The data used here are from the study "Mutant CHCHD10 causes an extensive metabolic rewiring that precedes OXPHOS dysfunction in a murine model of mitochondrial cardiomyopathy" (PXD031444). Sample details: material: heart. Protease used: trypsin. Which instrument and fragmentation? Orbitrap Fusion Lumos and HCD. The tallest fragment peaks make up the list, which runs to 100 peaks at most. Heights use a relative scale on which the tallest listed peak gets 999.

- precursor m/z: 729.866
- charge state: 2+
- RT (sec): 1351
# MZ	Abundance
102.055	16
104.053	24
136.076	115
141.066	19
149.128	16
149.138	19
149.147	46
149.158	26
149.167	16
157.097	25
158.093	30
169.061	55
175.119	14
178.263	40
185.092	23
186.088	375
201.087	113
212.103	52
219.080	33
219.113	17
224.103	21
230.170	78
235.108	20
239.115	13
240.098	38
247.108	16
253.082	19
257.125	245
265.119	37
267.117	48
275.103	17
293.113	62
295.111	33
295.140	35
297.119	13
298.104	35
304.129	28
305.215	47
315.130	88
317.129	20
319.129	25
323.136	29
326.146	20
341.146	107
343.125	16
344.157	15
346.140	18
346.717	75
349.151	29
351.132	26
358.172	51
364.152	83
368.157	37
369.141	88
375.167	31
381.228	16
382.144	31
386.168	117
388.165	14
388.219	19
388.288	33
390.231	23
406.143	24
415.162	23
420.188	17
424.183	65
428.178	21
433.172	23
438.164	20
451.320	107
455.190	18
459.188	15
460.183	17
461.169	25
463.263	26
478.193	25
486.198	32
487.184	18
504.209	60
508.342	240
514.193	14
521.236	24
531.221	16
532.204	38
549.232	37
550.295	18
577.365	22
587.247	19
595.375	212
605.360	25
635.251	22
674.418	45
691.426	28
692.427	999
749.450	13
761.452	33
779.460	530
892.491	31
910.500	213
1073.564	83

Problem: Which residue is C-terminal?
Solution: Lysine, written K.

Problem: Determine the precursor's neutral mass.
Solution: Using (m/z − 1.00728) × 2, the mass is 1457.717 Da.

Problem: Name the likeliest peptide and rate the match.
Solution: ANAEYMSPSGK(+304.21)
ID confidence: 99%

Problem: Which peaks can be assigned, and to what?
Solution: 102.06 is imm. E | 104.05 is imm. M | 136.08 is imm. Y | 157.10 is int SP-CO | 158.09 is a2 | 169.06 is b2-NH3 | 185.09 is int SP | 186.09 is b2 | 201.09 is int AE | 219.08 is int MS | 239.12 is b3-H2O | 240.10 is b3-NH3 | 257.13 is b3 | 265.12 is int EY-CO | 267.12 is int YM-CO | 275.10 is int EY-H2O | 293.11 is int EY | 295.11 is int YM | 297.12 is int NAE-H2O | 305.22 is whole tag | 315.13 is int NAE | 346.14 is int AEY-H2O | 358.17 is a4 | 364.15 is int AEY | 368.16 is b4-H2O | 369.14 is b4-NH3 | 381.23 is y5-H2O(2+) | 382.14 is int YMS | 386.17 is b4 | 390.23 is y5(2+) | 451.32 is y1 | 478.19 is int NAEY | 508.34 is y2 | 521.24 is a5 | 531.22 is b5-H2O | 532.20 is b5-NH3 | 549.23 is b5 | 577.37 is y3-H2O | 595.38 is y3 | 674.42 is y4-H2O | 692.43 is y4 | 761.45 is y5-H2O | 779.46 is y5 | 892.49 is y6-H2O | 910.50 is y6 | 1073.56 is y7

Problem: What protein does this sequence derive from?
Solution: Metaxin-2 (Mtx2, O88441), residues 61 to 71.